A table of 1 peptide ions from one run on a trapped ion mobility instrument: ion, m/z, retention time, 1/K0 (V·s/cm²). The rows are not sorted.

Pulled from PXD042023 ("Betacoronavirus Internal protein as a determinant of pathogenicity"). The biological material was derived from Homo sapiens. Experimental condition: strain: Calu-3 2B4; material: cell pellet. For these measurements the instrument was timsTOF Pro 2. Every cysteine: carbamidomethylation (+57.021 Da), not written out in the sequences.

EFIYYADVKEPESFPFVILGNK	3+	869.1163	51.2	0.985